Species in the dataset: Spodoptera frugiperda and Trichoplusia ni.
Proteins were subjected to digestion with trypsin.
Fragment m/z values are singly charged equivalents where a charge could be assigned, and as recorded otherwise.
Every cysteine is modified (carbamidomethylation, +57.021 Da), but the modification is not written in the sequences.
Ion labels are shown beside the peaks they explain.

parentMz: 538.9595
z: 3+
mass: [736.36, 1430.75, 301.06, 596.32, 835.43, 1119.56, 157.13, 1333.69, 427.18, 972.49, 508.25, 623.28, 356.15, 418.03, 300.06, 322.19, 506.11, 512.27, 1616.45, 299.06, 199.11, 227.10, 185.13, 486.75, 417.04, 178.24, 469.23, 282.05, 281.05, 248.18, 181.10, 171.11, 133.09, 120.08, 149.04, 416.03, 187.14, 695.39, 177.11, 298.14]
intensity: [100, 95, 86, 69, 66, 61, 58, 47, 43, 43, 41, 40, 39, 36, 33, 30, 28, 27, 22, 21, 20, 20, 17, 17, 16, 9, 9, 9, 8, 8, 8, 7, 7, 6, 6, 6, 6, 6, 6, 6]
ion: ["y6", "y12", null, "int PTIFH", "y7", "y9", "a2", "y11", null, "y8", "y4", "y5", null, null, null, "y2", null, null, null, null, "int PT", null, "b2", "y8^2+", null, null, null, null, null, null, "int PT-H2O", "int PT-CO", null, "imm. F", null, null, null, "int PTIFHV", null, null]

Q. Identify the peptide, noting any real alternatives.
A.
1) ALPTIFHVIDGEFR (prob. 99%)

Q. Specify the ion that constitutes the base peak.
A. The annotation at m/z 736.36 is y6, which stands for the last 6 residues (IDGEFR), charge 1+.

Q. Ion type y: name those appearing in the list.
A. y2, y4, y5, y6, y7, y8, y9, y11 and y12.